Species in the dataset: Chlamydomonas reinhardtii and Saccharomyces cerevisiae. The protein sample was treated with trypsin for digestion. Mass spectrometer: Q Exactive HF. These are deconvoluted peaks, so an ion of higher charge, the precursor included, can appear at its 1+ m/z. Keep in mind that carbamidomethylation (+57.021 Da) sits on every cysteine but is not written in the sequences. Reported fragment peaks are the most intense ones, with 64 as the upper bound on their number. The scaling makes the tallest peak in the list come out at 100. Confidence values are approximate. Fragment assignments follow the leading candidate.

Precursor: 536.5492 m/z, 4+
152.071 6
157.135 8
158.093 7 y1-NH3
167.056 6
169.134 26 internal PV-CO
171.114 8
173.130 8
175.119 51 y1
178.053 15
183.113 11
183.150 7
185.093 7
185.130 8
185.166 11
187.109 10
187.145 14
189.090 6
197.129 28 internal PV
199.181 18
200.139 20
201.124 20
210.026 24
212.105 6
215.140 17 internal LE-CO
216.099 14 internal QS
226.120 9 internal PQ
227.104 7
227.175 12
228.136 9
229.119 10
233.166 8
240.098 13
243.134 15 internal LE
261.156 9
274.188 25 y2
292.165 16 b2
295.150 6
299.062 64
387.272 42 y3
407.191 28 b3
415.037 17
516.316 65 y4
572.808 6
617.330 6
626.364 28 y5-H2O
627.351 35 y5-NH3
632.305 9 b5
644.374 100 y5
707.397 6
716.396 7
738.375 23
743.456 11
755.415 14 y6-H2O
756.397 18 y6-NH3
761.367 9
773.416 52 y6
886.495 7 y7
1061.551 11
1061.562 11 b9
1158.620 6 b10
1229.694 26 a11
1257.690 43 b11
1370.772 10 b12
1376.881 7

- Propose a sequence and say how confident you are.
  YKDPQSTKIPVLEQELVR - 0.99

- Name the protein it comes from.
  Sphingolipid long chain base-responsive protein LSP1 (LSP1, Q12230, Saccharomyces cerevisiae), residues 158 to 175.

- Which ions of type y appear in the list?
  y1, y2, y3, y4, y5, y6 and y7.

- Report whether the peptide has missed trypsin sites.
  Yes: after K2 and K8 (2 in all).